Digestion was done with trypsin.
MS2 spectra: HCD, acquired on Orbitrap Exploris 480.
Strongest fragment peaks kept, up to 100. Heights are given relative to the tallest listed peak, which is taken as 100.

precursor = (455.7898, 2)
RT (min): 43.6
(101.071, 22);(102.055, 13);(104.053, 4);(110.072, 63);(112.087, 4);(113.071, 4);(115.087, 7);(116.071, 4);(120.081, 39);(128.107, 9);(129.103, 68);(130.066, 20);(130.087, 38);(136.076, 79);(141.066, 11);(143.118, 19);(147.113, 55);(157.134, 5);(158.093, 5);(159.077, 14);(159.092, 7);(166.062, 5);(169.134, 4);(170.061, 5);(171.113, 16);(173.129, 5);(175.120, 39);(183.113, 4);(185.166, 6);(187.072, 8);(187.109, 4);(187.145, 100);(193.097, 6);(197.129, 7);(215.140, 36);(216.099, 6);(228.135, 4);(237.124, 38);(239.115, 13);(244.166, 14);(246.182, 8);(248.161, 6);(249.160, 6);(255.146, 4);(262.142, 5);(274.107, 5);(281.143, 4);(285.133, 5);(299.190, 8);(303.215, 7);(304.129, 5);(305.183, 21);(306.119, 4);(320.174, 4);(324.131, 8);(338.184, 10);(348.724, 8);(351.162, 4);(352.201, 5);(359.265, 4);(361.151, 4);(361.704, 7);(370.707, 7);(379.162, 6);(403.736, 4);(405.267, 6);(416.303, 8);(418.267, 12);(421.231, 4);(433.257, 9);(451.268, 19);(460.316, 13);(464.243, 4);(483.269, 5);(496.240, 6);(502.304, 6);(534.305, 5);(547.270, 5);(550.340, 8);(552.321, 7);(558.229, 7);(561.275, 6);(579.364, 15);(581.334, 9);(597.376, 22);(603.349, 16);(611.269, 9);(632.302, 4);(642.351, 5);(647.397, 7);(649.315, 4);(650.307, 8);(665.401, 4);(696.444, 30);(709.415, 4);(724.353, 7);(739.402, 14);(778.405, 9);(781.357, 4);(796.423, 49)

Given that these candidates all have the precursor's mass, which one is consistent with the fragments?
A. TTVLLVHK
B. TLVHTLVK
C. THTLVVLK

B: TLVHTLVK.

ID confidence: firm, 99%
Peak annotations: 147.113 = y1, 246.182 = y2, 359.265 = y3, 460.316 = y4, 597.376 = y5, 299.190 = y5 2+, 696.444 = y6, 348.724 = y6 2+, 405.267 = y7 2+, 215.140 = b2, 451.268 = b4, 552.321 = b5, 665.401 = b6, 129.103 = y1-H2O, 130.087 = y1-NH3, 579.364 = y5-H2O, 197.129 = b2-H2O, 433.257 = b4-H2O, 534.305 = b5-H2O, 187.145 = a2, 320.174 = int(VHT-H2O), 338.184 = int(VHT), 352.201 = int(HTL), 110.072 = H immonium